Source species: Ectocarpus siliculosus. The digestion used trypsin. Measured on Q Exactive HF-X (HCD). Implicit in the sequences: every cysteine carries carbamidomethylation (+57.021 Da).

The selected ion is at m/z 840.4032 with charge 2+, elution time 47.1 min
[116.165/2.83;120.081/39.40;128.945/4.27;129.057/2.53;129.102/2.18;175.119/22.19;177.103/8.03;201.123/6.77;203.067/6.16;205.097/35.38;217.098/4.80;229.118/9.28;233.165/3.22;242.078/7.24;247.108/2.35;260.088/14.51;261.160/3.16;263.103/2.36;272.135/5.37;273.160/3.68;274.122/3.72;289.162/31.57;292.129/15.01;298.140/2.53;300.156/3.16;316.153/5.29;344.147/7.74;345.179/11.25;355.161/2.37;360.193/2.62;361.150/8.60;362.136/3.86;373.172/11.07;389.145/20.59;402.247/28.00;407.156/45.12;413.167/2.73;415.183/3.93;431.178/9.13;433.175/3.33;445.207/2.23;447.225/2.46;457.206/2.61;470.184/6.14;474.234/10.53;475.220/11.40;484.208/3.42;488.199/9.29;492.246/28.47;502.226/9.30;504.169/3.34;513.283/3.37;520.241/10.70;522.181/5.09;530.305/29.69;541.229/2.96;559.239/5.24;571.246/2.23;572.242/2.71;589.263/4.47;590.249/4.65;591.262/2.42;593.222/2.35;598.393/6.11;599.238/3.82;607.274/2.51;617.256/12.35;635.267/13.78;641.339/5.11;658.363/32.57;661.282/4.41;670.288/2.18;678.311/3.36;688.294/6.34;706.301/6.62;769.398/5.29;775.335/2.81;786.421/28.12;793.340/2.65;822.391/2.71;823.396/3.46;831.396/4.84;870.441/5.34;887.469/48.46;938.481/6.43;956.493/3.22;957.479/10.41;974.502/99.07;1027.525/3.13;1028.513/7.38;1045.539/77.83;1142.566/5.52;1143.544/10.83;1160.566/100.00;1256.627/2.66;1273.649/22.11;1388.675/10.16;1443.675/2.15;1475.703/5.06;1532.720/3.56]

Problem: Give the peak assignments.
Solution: 175.119 = y1; 289.162 = y2; 402.247 = y3; 530.305 = y4; 658.363 = y5; 786.421 = y6; 887.469 = y7; 974.502 = y8; 1045.539 = y9; 1160.566 = y10; 1273.649 = y11; 1388.675 = y12; 1475.703 = y13; 1532.720 = y14; 205.097 = b2; 292.129 = b3; 407.156 = b4; 520.241 = b5; 635.267 = b6; 706.301 = b7; 793.340 = b8; 272.135 = y2-NH3; 513.283 = y4-NH3; 641.339 = y5-NH3; 769.398 = y6-NH3; 870.441 = y7-NH3; 956.493 = y8-H2O; 957.479 = y8-NH3; 1027.525 = y9-H2O; 1028.513 = y9-NH3; 1143.544 = y10-NH3; 1256.627 = y11-NH3; 274.122 = b3-H2O; 389.145 = b4-H2O; 502.226 = b5-H2O; 617.256 = b6-H2O; 688.294 = b7-H2O; 177.103 = a2; 492.246 = a5; 607.274 = a6; 678.311 = a7; 831.396 = precursor-H2O²⁺; 201.123 = DL-CO internal; 203.067 = SD internal; 229.118 = DL internal; 242.078 = GSD-H2O internal; 260.088 = GSD internal; 298.140 = SDL-H2O internal; 300.156 = LDA internal; 316.153 = SDL internal; 344.147 = DLD internal; 373.172 = GSDL internal; 415.183 = DLDA internal; 431.178 = SDLD internal; 445.207 = STQQ internal; 120.081 = Imm-F

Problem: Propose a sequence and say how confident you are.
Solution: FGSDLDASTQQQLNR
P(correct): 0.99